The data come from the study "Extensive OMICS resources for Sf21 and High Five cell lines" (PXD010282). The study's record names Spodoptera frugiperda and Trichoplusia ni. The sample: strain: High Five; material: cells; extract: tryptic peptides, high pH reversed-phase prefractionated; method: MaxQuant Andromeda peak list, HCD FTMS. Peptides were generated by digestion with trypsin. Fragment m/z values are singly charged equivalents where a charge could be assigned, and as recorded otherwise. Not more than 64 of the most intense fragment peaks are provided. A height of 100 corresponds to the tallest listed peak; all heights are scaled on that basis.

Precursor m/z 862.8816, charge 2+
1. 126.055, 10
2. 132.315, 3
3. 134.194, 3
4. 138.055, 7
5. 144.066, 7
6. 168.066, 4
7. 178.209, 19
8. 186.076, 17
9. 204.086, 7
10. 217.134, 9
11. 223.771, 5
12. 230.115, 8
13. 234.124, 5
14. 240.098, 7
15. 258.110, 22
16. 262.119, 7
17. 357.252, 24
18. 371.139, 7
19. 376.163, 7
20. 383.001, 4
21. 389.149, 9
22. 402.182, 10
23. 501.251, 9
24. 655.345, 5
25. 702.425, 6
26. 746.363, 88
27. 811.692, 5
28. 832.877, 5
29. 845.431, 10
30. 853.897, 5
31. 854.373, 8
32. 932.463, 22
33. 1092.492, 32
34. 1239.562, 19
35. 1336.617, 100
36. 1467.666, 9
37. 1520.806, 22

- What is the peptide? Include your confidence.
  QEMPFC[Carbamidomethyl]SVPC[Carbamidomethyl]VQSR, probability 99%

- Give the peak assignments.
  1336.617 [y11]; 746.363 [y6]; 1092.492 [y9]; 258.110 [b2]; 932.463 [y8]; 1239.562 [y10]; 845.431 [y7]; 389.149 [b3]; 1467.666 [y12]; 854.373 [p-NH3++]; 230.115 [a2]; 240.098 [b2-H2O]; 371.139 [b3-H2O]